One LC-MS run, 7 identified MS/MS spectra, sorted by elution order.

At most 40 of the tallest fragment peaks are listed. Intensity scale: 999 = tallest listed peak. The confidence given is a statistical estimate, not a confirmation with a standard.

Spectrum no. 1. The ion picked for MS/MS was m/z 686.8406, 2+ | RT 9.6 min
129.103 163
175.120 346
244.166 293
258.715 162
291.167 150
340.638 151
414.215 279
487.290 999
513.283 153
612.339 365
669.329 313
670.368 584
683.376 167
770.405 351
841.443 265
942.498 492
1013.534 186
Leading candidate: AGSGSATASAPAEAPK
Confidence: 90%
Assignments: 129.103 y(1)-H2O, 244.166 y(2), 612.339 y(6), 683.376 y(7), 770.405 y(8), 841.443 y(9), 942.498 y(10), 1013.534 y(11)

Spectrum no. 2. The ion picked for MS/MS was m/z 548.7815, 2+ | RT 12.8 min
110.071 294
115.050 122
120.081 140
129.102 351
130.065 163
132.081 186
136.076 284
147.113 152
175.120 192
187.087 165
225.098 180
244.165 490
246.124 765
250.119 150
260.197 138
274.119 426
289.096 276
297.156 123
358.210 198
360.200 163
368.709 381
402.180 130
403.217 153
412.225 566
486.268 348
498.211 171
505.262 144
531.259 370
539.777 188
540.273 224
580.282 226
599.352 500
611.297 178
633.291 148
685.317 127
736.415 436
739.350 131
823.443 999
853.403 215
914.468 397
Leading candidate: SWSHIQNPK
Confidence: 99%
Assignments: 110.071 imm H, 129.102 y(1)-H2O, 147.113 y(1), 225.098 int SH, 244.165 y(2), 246.124 a(2), 274.119 b(2), 358.210 y(3), 360.200 y(6)-NH3++, 368.709 y(6)++, 403.217 y(7)-H2O++, 412.225 y(7)++, 486.268 y(4), 498.211 b(4), 505.262 y(8)++, 539.777 p-H2O++, 540.273 p-NH3++, 599.352 y(5), 611.297 b(5), 736.415 y(6), 739.350 b(6), 823.443 y(7), 853.403 b(7)

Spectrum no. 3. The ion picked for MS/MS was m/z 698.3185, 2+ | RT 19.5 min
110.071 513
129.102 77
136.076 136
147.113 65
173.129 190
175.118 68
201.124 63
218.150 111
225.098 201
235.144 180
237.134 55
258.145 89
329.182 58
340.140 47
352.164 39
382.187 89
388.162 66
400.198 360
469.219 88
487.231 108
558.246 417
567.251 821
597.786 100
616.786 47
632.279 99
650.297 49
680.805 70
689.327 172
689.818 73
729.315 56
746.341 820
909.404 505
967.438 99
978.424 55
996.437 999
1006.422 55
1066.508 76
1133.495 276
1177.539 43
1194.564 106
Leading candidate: YVHSYPNC[+71.0371]WR
Confidence: 90%
Assignments: 110.071 imm H, 136.076 imm Y, 175.118 y(1), 225.098 int HS, 235.144 a(2), 237.134 int VH, 382.187 b(3)-H2O, 388.162 int HSY, 400.198 b(3), 469.219 b(4)-H2O, 487.231 b(4), 558.246 y(8)-H2O++, 567.251 y(8)++, 616.786 y(9)++, 632.279 b(5)-H2O, 650.297 b(5), 729.315 y(5)-NH3, 746.341 y(5), 909.404 y(6), 978.424 y(7)-H2O, 996.437 y(7), 1133.495 y(8)

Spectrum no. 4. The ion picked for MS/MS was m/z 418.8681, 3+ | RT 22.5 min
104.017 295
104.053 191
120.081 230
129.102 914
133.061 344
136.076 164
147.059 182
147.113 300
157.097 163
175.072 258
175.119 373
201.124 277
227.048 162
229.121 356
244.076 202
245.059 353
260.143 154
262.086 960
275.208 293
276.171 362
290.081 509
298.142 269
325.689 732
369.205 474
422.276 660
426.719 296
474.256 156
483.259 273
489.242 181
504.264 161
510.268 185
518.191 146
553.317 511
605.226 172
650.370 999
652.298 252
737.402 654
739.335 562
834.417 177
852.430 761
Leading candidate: DC[+71.0371]LDSPMFKK
Confidence: 90%
Assignments: 104.053 imm M, 120.081 imm F, 129.102 y(1)-H2O, 147.113 y(1), 262.086 a(2), 275.208 y(2), 276.171 int FK, 290.081 b(2), 325.689 y(5)++, 369.205 y(6)++, 422.276 y(3), 426.719 y(7)++, 474.256 y(8)-H2O++, 483.259 y(8)++, 504.264 int PMFK, 518.191 b(4), 553.317 y(4), 605.226 b(5), 650.370 y(5), 737.402 y(6), 834.417 y(7)-H2O, 852.430 y(7)

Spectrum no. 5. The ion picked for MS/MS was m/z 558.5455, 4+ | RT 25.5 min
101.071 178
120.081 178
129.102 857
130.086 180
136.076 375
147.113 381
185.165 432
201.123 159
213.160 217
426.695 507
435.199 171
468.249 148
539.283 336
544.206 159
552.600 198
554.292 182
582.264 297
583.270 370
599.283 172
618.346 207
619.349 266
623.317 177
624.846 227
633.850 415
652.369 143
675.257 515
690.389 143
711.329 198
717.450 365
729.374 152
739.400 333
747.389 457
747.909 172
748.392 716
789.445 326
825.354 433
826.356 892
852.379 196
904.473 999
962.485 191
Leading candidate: HKELDNDIEEYKTSVLAVK
Confidence: 90%
Assignments: 129.102 y(1)-H2O, 130.086 y(1)-NH3, 136.076 imm Y, 147.113 y(1), 426.695 b(7)++, 554.292 p-NH3++++, 623.317 b(5), 624.846 y(11)-H2O++, 633.850 y(11)++, 690.389 y(12)++, 717.450 y(7), 739.400 y(13)-NH3++, 747.909 y(13)++, 852.379 b(7)
Probable second peptide in the scan: DRYFQDVEDDIKK (3+), giving 435.199 b(3), 582.264 b(4), 618.346 y(5), 747.389 y(6), 825.354 b(6)

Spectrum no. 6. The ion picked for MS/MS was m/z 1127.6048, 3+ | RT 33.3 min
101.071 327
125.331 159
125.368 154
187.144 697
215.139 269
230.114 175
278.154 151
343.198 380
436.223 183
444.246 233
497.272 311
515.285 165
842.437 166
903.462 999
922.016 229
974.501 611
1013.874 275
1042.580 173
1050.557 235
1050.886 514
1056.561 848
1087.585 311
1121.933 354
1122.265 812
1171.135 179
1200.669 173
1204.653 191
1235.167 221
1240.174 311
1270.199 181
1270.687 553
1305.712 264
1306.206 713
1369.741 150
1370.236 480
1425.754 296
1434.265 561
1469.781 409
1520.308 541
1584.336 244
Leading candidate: TIQTAQQAAQQELQKKQQELLAPIQESAMK
Confidence: 90%
Assignments: 101.071 imm Q, 187.144 a(2), 215.139 b(2), 278.154 y(2), 343.198 b(3), 436.223 y(4), 444.246 b(4), 497.272 b(5)-H2O, 515.285 b(5), 842.437 b(8), 903.462 y(8), 974.501 y(9), 1087.585 y(10), 1121.933 p-NH3+++, 1122.265 p-NH3+++ 13C, 1200.669 y(11), 1305.712 y(23)++, 1306.206 y(23)++ 13C, 1369.741 y(24)++

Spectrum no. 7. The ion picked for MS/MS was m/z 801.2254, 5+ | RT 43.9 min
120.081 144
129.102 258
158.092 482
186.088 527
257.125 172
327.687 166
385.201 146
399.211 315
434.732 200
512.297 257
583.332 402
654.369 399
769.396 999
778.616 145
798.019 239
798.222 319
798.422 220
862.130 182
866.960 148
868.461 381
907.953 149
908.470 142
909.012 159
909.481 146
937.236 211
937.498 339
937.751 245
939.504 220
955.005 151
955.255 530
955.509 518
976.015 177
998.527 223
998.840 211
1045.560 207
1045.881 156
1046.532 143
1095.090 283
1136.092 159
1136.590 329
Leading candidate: NAANNLTHVQLELGGKAPFIVFKDADIDAAVDAALHSR
Confidence: 90%
Assignments: 120.081 imm F, 158.092 a(2), 186.088 b(2), 257.125 b(3), 327.687 y(6)++, 385.201 y(7)++, 399.211 y(3), 434.732 y(8)++, 512.297 y(4), 583.332 y(5), 654.369 y(6), 769.396 y(7), 862.130 y(25)+++, 868.461 y(8), 907.953 y(17)++, 939.504 y(9), 1045.560 b(30)+++, 1136.092 y(21)++, 1136.590 y(21)++ 13C

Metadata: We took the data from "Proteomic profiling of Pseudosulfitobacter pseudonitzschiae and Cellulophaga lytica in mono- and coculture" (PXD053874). The study's record names Cellulophaga lytica and Pseudosulfitobacter pseudonitzschiae. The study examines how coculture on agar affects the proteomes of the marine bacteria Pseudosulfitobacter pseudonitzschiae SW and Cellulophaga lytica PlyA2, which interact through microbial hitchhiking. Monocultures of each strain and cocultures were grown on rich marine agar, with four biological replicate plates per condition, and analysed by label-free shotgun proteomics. The sample: material: cells from agar colonies; medium: RMAR agar (1.2% agar). Protein digestion was performed with trypsin. Fragmentation by HCD; spectra measured on Orbitrap Exploris 480.